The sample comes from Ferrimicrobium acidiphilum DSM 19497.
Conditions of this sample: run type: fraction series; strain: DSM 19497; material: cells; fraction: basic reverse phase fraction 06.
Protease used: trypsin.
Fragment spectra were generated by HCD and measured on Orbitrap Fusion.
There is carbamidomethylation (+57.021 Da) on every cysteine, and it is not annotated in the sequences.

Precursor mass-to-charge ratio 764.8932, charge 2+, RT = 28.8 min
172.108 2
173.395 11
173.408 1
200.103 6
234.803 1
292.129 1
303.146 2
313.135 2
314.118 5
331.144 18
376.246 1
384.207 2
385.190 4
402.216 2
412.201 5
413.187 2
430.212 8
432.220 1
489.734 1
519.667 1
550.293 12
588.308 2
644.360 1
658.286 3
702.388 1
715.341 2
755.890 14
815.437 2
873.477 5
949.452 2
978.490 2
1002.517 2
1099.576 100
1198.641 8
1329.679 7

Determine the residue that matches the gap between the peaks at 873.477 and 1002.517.
The observed gap, 129.040, agrees with the residue mass of glutamate (E), 129.043.

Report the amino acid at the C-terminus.
It is arginine (R).

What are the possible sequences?
QAMVPEGATVIEQR (99%)

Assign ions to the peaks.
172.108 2 a2
173.395 11 none
173.408 1 none
200.103 6 b2
234.803 1 none
292.129 1 none
303.146 2 a3
313.135 2 b3-H2O
314.118 5 b3-NH3
331.144 18 b3
376.246 1 none
384.207 2 none
385.190 4 none
402.216 2 a4
412.201 5 b4-H2O
413.187 2 b4-NH3
430.212 8 b4
432.220 1 y3
489.734 1 none
519.667 1 none
550.293 12 y10++
588.308 2 none
644.360 1 none
658.286 3 none
702.388 1 none
715.341 2 none
755.890 14 p-H2O++
815.437 2 none
873.477 5 y8
949.452 2 none
978.490 2 none
1002.517 2 y9
1099.576 100 y10
1198.641 8 y11
1329.679 7 y12

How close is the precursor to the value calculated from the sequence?
The theoretical value, m/z 764.8930, yields a relative error of +0.2 ppm.